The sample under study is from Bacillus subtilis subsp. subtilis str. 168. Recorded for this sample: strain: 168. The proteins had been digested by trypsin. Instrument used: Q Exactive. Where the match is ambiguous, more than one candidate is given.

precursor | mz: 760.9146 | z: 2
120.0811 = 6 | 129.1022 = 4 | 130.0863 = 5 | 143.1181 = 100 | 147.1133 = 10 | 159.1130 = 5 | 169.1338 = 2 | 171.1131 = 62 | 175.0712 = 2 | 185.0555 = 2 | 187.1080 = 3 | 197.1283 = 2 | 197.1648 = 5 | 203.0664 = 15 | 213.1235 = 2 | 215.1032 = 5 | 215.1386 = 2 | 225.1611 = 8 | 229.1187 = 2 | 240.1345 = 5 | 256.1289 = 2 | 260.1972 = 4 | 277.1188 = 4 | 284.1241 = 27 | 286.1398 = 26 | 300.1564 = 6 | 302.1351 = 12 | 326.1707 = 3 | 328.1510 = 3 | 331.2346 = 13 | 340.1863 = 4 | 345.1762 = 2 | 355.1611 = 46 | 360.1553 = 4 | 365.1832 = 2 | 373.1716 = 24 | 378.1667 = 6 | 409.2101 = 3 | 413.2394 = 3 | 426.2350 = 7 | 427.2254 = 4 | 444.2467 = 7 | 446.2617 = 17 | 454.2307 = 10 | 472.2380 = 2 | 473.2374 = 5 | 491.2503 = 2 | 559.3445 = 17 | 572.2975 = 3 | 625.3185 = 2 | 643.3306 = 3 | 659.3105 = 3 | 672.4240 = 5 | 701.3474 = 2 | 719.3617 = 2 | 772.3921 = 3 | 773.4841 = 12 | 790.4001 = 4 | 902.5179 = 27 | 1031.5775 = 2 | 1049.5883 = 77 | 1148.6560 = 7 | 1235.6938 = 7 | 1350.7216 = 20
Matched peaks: none made
Possible identities: no peptide assigned
Observed mass: 1519.815 Da